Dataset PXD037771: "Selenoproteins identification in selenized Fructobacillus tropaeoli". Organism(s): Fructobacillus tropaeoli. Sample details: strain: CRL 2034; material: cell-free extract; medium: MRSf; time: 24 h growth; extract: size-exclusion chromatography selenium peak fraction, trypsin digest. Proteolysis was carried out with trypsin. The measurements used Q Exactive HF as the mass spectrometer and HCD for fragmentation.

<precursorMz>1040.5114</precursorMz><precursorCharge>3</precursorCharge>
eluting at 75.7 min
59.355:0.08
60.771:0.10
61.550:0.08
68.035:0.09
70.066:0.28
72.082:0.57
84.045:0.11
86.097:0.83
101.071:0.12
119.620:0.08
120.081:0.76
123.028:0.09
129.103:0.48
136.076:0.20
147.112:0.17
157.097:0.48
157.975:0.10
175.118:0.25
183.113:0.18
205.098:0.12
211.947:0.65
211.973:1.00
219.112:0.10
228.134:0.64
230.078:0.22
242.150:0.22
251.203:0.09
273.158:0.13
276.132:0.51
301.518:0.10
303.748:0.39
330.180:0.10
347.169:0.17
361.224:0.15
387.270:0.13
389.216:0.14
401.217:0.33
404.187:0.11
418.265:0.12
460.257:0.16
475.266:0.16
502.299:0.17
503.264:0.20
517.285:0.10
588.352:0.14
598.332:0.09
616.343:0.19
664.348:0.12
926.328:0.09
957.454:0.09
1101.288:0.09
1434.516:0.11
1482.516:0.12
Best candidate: GVAFGALFPDSPDTM(ox)HQVGEFALVDDLVR
Estimated probability: 0.90
Alternatives: nothing close
Mods: oxidation on M15 | Monoisotopic mass: 3118.5070 Da | Mass error: +1.7 ppm | Bonds covered: 7 of 28 | From protein: Acetylornithine deacetylase/Succinyl-diaminopimelate desuccinylase or related deacylase (ArgE) (FTRO_0013150, A0A3F3H6M6) | Taxon: Fructobacillus tropaeoli | Residues whose order the peaks leave open: G1-V2, F4-A6, F8-D25, L27-V28
Matched peaks:
- immonium L/I, 86.097
- immonium F, 120.081
- b3, 228.134
- immonium V, 72.082
- int AFG, 276.132
- a2, 129.103
- b2, 157.097
- immonium P, 70.066
- y1, 175.118
- int GAL, 242.150
- b6, 503.264
- b7, 616.343
- int AFGA, 347.169
- y4, 502.299
- a6, 475.266
- a7, 588.352
- int FGAL, 389.216
- y3, 387.270
- int FG, 205.098
- immonium Q, 101.071
- immonium E-H2O, 84.045
- int AF, 219.112
- b7-H2O, 598.332